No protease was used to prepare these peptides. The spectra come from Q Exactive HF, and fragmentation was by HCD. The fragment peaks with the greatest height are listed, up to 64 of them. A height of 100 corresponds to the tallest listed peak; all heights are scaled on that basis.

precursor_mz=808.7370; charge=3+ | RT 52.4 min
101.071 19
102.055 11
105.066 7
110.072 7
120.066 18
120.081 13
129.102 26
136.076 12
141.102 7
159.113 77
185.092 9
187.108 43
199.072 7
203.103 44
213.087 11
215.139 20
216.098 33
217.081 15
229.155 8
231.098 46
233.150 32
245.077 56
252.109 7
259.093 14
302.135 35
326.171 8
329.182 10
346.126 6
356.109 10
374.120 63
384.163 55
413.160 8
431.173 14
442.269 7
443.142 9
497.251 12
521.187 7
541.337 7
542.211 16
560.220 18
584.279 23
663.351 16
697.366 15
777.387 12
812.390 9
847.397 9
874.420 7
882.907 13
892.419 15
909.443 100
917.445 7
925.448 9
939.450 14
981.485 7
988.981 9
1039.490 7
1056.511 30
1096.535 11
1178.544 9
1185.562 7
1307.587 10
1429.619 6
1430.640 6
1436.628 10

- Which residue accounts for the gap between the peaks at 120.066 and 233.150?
  Gap of 113.084 observed, consistent with residue mass 113.084 for leucine or isoleucine (L/I).

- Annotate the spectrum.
  101.071: immonium Q; 102.055: y1-18; 120.066: y1; 136.076: immonium Y; 203.103: a2; 213.087: b2-18; 215.139: y2-18; 231.098: b2; 233.150: y2; 329.182: internal-KEA; 442.269: internal-KEAL; 882.907: b15^2; 939.450: b16^2; 988.981: b17^2; 1096.535: b19^2; 1178.544: b10; 1307.587: b11; 1436.628: b12

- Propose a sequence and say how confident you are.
  TENGEYSRQLEEKEALVSQLT
How sure: high, 99%
Next best: nothing close

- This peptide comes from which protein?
  Fast skeletal muscle myosin heavy chain isoform 2 (G0YU49), residues 1285 to 1305 (other genes whose proteins hold it: 3).

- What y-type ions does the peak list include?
  y1 and y2.

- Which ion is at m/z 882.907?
  m/z 882.907 represents b15^2, namely the first 15 residues (TENGEYSRQLEEKEA), charge 2+.